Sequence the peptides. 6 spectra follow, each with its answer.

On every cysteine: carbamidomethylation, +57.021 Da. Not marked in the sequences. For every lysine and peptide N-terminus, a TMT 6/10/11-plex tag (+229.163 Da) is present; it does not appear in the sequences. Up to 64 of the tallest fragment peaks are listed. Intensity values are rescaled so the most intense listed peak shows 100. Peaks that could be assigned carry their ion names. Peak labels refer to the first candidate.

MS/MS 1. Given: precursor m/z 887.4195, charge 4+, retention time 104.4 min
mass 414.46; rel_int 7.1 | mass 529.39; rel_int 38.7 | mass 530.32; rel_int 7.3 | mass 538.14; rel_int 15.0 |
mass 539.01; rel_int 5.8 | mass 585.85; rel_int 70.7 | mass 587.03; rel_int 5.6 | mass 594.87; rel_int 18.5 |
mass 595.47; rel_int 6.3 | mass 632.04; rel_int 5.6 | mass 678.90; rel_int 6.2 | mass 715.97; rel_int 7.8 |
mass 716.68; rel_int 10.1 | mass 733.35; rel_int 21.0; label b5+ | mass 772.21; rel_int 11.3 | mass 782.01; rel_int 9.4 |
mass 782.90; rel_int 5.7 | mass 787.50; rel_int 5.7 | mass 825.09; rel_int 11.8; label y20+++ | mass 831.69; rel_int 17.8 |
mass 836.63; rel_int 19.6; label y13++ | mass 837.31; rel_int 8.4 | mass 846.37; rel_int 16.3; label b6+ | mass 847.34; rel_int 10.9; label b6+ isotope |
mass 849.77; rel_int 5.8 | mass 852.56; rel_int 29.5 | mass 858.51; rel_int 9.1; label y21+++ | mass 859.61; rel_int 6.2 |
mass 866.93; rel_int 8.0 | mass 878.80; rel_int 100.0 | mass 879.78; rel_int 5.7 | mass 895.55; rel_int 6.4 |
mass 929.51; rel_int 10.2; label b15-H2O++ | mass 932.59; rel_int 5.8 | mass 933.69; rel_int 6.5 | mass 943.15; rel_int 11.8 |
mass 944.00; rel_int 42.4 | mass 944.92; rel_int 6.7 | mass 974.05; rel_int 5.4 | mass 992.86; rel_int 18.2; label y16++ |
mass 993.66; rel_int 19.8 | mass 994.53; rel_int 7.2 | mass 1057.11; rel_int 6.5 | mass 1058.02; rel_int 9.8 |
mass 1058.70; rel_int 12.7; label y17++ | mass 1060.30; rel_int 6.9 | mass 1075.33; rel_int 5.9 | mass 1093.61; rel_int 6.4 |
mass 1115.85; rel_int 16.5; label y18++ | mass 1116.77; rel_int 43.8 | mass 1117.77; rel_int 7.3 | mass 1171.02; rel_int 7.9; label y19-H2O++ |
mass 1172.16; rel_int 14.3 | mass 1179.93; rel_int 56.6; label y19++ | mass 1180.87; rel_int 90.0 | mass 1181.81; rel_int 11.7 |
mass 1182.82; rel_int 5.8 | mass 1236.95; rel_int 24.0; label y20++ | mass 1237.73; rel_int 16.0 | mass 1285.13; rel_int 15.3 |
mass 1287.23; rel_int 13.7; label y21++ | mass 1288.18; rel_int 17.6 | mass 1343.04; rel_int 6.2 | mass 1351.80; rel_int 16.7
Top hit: TTEATLQTIQDMVTIEDYDVSECFQHSR (fairly high)
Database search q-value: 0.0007
Organism: Mus musculus

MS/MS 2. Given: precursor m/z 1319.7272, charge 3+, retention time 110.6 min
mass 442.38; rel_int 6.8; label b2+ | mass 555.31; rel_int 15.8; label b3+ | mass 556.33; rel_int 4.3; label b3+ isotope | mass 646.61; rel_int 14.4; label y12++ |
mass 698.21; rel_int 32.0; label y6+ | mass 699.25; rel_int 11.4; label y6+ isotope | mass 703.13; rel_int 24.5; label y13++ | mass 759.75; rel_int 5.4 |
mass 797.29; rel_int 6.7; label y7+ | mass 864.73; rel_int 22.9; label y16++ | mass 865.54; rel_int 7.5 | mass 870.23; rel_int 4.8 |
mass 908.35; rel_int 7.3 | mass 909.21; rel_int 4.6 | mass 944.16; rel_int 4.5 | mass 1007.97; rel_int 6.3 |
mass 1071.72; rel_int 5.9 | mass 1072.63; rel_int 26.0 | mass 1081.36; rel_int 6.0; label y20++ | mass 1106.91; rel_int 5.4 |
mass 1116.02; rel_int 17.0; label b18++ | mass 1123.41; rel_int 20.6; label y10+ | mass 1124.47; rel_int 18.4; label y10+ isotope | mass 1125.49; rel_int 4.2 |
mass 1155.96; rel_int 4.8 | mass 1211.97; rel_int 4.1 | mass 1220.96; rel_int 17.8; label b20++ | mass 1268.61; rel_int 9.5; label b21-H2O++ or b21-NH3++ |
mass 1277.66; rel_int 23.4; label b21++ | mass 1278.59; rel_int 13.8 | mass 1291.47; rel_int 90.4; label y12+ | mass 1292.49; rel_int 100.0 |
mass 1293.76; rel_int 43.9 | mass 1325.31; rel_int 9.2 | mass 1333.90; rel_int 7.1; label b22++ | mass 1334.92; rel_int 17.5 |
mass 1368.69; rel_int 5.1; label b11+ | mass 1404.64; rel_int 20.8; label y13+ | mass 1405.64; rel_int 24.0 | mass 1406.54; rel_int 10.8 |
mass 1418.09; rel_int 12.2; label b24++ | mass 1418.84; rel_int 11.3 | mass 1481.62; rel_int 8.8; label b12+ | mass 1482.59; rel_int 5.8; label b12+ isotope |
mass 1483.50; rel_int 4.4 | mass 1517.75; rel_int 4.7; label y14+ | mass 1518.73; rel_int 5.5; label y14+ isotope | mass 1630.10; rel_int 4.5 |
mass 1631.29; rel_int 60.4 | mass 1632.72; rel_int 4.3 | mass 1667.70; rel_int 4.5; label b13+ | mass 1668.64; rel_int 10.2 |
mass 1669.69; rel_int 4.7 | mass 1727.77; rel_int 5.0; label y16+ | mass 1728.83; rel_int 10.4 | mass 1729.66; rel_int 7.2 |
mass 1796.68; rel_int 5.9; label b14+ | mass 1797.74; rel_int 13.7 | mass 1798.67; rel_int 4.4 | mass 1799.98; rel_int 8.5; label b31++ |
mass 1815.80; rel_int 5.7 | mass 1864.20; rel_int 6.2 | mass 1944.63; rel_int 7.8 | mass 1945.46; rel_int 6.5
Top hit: LVLPELNSSGELWEFQASPLLLPAPTQVPQLQGR (fairly high)
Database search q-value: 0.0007
Organism: Mus musculus

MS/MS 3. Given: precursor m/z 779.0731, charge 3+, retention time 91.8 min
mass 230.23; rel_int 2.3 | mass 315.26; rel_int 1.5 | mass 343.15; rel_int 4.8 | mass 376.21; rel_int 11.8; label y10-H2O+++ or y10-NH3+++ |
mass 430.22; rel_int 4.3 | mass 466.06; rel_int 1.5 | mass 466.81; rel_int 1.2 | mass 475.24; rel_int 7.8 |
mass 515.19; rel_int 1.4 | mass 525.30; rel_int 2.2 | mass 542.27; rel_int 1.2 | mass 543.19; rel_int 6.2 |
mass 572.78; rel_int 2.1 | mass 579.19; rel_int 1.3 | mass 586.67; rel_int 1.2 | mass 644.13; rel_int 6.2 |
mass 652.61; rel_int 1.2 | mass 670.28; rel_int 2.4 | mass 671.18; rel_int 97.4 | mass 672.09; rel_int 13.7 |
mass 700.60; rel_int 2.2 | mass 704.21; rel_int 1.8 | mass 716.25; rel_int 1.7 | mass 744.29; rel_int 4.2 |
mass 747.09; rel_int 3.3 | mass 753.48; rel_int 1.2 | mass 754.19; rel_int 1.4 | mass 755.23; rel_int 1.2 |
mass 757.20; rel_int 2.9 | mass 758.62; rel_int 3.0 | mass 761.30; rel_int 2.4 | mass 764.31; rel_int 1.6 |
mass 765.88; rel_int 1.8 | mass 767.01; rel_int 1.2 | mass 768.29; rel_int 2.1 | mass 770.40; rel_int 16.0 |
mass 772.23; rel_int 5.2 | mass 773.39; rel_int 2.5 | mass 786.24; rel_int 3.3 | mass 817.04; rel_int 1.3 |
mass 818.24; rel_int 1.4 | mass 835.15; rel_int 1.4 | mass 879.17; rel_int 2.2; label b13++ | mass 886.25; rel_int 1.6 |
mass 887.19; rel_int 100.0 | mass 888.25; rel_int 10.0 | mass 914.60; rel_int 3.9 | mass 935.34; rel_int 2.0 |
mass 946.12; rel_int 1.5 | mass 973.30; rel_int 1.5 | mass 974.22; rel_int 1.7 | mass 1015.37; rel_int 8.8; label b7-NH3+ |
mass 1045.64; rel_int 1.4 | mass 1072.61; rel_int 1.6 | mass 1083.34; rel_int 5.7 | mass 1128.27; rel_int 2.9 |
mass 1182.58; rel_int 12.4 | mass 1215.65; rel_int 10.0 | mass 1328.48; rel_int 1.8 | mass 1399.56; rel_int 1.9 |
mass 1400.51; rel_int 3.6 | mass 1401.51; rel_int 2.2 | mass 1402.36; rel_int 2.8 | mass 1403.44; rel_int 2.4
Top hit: TLPYLQSCAVQEHIGYAR (fairly high)
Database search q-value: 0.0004
Organism: Mus musculus

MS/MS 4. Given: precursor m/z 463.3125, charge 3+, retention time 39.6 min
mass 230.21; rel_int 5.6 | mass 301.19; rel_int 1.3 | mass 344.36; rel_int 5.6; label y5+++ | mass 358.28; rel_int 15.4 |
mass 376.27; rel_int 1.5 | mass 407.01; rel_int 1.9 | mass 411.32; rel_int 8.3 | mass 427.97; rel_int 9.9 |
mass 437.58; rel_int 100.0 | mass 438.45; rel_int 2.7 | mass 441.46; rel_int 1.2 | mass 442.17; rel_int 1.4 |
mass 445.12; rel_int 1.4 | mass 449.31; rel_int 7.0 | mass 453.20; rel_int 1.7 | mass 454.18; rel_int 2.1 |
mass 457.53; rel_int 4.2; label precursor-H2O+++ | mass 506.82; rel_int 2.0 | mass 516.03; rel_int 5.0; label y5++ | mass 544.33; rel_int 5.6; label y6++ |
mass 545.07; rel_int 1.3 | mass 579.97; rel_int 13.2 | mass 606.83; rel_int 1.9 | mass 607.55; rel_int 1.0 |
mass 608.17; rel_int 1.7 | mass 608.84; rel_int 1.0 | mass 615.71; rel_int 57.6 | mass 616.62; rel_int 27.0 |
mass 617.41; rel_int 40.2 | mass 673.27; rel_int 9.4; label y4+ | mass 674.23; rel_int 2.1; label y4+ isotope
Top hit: AGKPISK (fairly high)
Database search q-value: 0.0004
Organism: Mus musculus

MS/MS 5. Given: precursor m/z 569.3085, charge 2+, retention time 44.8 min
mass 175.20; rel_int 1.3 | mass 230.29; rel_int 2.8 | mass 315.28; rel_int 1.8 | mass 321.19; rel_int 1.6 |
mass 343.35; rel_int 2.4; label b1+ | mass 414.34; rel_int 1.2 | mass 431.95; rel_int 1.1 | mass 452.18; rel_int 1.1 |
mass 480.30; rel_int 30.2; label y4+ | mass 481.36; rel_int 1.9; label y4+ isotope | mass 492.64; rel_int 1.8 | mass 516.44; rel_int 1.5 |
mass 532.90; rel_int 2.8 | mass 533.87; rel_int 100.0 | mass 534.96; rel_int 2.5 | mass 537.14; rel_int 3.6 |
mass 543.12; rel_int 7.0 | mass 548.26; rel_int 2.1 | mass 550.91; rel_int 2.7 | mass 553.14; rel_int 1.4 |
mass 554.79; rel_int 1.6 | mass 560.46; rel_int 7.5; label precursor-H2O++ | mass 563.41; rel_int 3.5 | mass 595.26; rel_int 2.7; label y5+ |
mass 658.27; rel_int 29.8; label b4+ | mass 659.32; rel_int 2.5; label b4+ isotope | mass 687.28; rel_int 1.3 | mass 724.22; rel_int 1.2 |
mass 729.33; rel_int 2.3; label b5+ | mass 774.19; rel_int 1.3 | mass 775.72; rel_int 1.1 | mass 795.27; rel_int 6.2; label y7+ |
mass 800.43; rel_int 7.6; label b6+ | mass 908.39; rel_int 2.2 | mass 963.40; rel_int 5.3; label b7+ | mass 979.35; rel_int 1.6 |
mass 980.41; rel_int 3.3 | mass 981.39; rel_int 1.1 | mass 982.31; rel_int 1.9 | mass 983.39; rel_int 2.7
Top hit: IAEDAAYR (high)
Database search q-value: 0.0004
Organism: Mus musculus

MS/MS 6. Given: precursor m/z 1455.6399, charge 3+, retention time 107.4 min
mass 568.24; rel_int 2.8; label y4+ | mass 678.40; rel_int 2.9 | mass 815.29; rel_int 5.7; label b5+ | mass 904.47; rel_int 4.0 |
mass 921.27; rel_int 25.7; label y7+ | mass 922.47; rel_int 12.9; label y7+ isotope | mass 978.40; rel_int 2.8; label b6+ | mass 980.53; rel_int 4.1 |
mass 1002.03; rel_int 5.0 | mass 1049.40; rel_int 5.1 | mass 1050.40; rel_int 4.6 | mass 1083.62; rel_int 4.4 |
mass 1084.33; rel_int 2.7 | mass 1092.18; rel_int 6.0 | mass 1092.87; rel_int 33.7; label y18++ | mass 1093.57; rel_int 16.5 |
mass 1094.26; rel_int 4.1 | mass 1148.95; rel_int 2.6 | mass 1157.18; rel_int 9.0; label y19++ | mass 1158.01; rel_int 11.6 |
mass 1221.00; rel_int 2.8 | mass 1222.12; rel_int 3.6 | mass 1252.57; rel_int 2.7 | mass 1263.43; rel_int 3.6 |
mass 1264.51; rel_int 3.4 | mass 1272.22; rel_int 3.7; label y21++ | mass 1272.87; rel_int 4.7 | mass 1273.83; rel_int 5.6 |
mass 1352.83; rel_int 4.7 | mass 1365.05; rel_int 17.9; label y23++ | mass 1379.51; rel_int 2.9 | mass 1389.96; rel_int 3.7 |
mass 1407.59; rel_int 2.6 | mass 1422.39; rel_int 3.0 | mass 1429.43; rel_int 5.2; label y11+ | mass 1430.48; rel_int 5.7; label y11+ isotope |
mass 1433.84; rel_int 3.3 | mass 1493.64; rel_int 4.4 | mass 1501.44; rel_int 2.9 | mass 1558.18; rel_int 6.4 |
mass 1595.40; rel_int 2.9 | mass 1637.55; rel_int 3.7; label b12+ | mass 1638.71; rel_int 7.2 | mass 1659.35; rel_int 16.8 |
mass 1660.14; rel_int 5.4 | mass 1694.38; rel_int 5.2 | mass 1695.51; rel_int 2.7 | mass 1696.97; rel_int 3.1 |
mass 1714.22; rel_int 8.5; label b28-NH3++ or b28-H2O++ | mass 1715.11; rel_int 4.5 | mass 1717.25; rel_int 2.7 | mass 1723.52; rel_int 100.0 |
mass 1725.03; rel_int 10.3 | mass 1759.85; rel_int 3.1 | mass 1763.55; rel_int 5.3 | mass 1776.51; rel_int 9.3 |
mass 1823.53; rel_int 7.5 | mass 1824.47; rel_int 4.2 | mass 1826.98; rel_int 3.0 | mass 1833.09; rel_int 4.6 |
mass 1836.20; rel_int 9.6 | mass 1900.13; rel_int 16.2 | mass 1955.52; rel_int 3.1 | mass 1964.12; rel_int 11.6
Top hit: LMEVLYASDEQEGQTEEPEAEEQAHDQQPQQQEEY (fairly high)
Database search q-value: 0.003
Organism: Mus musculus

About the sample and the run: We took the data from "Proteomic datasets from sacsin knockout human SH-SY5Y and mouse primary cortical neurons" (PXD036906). Sample organism: Mus musculus. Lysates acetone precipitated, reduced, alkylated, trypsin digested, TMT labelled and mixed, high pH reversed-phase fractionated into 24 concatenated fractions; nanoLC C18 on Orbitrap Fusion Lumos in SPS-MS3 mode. Protease for the digest: trypsin. How were the ions fragmented? By CID. Expect fragment mass errors of up to 0.5 m/z.